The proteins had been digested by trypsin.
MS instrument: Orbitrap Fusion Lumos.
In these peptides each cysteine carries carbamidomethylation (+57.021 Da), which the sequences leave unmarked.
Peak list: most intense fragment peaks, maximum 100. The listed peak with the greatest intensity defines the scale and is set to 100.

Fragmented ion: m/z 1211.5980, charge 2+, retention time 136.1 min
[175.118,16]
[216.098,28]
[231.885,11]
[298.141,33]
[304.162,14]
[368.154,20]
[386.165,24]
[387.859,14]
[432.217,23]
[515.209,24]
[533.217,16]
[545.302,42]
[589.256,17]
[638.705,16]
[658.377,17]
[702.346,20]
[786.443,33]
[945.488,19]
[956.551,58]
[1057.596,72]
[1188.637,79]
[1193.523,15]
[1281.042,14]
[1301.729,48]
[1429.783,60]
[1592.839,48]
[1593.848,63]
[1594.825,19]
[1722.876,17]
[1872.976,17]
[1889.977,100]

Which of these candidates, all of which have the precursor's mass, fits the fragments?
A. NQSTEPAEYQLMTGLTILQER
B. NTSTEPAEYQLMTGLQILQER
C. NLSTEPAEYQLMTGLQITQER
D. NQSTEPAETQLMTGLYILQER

NTSTEPAEYQLMTGLQILQER, listed as B. Number of matched b and y ions: 5 for A, 16 for B, 3 for C and 5 for D.

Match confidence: 0.99
Assignments: {"175.118": "y(1)", "216.098": "b(2)", "298.141": "internal EPA", "304.162": "y(2)", "386.165": "b(4)-H2O", "432.217": "y(3)", "515.209": "b(5)-H2O", "533.217": "b(5)", "545.302": "y(4)", "589.256": "internal PAEYQ", "658.377": "y(5)", "702.346": "internal PAEYQL", "786.443": "y(6)", "945.488": "y(16) 2+", "956.551": "y(8)", "1057.596": "y(9)", "1188.637": "y(10)", "1301.729": "y(11)", "1429.783": "y(12)", "1592.839": "y(13)", "1593.848": "y(13) M+1", "1889.977": "y(16)"}